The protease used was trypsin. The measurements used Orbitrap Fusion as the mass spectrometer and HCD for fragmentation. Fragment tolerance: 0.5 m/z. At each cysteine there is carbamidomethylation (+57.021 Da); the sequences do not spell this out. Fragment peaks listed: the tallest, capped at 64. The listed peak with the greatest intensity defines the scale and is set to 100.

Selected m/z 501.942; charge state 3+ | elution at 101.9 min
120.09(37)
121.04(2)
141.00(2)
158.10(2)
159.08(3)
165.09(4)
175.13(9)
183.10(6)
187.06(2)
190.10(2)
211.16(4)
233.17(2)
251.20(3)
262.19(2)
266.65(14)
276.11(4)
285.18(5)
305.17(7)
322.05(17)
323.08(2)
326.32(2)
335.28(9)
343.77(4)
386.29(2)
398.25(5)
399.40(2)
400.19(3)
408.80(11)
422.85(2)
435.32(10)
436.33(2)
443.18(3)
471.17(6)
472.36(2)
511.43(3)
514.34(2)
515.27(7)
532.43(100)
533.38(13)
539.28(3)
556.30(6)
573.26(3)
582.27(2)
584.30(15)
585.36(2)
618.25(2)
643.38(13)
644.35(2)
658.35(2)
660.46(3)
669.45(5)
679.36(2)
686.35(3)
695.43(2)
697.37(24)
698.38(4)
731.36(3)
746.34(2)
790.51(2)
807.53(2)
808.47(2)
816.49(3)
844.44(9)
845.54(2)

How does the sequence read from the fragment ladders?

Precursor m/z 501.942 at 3+ works out to 1502.804 Da neutral mass.

Stepping through the y ions from the C-terminus, beginning from water plus a proton (19.018):
y1 175.13: +156.11 = R
y2 322.05: +146.92 = F
y3 435.32: +113.27 = L/I
y4 532.43: +97.11 = P
y5 660.46: +128.03 = K/Q
Last y ion to whole peptide (MH+): 843.35 = a gap, not read here

The b ions, taken from the N-terminus, build up from a proton (1.007):
b 471.17: +470.16 = a gap, not read here
b 584.30: +113.13 = L/I
b 697.37: +113.07 = L/I
b 844.44: +147.07 = F

Reading, N- to C-terminus: [gap 470.16]LLF(K/Q)PLFR (unresolved stretches are given as masses). Any L could be I.

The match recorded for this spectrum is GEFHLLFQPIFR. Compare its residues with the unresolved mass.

470.16 = GEFH (calculated 470.191)
Total: 1502.803 Da calculated, 1502.804 Da from the precursor.

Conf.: 99%
Annotated peaks: 175.13 (y1), 322.05 (y2), 435.32 (y3), 532.43 (y4), 266.65 (y4^2), 660.46 (y5), 471.17 (b4), 584.30 (b5), 697.37 (b6), 844.44 (b7), 305.17 (y2-NH3), 514.34 (y4-H2O), 515.27 (y4-NH3), 643.38 (y5-NH3), 679.36 (b6-H2O), 159.08 (a2), 443.18 (a4), 556.30 (a5), 120.09 (immonium F), 436.33 (y3 M+1), 472.36 (b4 M+1), 533.38 (y4 M+1), 585.36 (b5 M+1), 644.35 (y5-NH3 M+1), 698.38 (b6 M+1), 845.54 (b7 M+1)